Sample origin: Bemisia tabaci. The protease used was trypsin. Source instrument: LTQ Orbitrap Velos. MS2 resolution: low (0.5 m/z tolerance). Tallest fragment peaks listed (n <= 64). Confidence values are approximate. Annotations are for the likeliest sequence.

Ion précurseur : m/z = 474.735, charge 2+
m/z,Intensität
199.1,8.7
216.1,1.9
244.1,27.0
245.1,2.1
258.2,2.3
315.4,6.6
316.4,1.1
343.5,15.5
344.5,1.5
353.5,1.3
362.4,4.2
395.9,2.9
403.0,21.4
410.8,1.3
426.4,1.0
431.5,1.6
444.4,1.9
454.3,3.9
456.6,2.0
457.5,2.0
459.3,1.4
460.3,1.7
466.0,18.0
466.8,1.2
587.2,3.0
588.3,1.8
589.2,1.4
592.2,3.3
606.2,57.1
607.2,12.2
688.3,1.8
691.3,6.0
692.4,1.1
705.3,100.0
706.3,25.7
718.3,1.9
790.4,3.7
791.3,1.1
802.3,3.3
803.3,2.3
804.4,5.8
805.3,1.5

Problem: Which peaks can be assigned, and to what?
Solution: {"b3": 244.1, "y2-NH3": 258.2, "y7++": 403.0, "b5-H2O": 454.3, "precursor-H2O++": 466.0, "b6": 587.2, "y5": 606.2, "y5 iso1": 607.2, "y6": 705.3, "y6 iso1": 706.3, "b8": 802.3, "y7": 804.4, "y7 iso1": 805.3}

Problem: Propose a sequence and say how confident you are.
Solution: SGVVEDSQK
Confidence: 0.99
Also possible: none found

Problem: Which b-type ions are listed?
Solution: b3, b6 and b8.

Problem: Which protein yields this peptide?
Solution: 14-3-3 protein zeta (BEMITA_LOCUS724, A0A7S5HG63), residues 141 to 149.

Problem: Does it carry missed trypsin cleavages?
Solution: No, none.

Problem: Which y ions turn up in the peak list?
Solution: y5, y6 and y7.